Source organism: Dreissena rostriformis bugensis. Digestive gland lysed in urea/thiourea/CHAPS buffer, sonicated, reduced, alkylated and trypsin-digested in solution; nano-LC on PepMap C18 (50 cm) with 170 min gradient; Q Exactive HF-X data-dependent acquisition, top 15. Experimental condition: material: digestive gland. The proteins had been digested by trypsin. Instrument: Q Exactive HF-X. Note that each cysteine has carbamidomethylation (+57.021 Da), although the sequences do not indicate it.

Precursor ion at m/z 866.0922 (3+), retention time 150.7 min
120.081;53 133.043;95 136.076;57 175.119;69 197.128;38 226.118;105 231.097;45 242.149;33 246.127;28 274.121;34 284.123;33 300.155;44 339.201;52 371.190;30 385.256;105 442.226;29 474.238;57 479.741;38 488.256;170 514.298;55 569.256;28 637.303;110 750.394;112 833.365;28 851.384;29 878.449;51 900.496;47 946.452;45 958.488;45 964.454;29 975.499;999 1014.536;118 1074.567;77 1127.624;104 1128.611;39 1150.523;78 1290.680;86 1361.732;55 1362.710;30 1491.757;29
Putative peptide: YSVGDEVTIADVCLVPQLYNANR
Match probability: 90%
Alternative assignments: none
PTMs: only the fixed ones
From protein: maleylacetoacetate isomerase (DPMN_095973, A0A9D4L8X0)
Location: 154-176
Precursor neutral mass: 2595.255 Da
Residues whose order the peaks leave open: Y1-T8, A10-D11, V12-L14, N20-N22
Peak annotations: y(1) +R at 175.119, y(4) +NAN at 474.238, y(5) +Y at 637.303, y(6) +L at 750.394, y(7) +Q at 878.449, y(8) +P at 975.499, y(8)^2 at 488.256, y(9) +V at 1074.567, b(8) at 851.384, b(9) +I at 964.454, b(11) +AD at 1150.523, y(8)-NH3 at 958.488, y(8)-NH3^2 at 479.741, b(8)-H2O at 833.365, b(9)-H2O at 946.452, internal-VP at 197.128, internal-PQ at 226.118, internal-QL at 242.149, internal-CL-CO at 246.127, internal-CL at 274.121, internal-IAD at 300.155, internal-PQL at 339.201, Imm-C(cam) at 133.043, Imm-Y at 136.076